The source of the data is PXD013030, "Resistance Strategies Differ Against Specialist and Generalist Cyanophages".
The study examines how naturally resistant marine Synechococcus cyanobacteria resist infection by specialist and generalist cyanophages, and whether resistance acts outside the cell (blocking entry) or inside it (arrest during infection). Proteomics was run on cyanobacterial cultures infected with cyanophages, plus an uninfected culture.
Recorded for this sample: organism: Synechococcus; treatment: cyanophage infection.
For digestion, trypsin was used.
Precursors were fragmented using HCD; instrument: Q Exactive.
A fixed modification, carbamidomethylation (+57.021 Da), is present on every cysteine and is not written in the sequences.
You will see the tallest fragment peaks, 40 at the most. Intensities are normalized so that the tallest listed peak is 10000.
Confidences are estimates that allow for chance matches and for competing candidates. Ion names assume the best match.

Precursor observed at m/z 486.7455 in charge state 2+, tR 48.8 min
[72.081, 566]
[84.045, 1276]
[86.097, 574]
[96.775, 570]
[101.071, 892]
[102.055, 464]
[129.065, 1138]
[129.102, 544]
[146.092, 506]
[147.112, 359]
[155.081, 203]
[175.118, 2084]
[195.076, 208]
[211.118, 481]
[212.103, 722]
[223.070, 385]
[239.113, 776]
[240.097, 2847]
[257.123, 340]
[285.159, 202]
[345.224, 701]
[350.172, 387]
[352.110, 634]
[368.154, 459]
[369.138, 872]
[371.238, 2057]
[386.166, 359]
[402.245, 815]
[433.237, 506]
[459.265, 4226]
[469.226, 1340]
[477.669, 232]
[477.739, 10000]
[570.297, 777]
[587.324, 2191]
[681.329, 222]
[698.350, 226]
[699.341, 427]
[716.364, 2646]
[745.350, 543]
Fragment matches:
175.12: y1+ +R
345.22: y3+ +GI
402.25: y4+ +G
459.27: y5+ +G
587.32: y6+ +Q
716.36: y7+ +E
257.12: b2+ +QQ
386.17: b3+ +E
570.30: y6-NH3+
698.35: y7-H2O+
699.34: y7-NH3+
350.17: y7-NH3++
239.11: b2-H2O+
240.10: b2-NH3+
368.15: b3-H2O+
369.14: b3-NH3+
101.07: a1+
477.74: p-H2O++
84.05: imm E-H2O
86.10: imm L/I
102.06: imm E
Ranked matches:
  QQEQGGGIR | secure
Precursor mass error: -2.1 ppm | Explained intensity: 74% | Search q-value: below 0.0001 | Precursor neutral mass: 971.476 Da | Order not shown by the fragments: G7-I8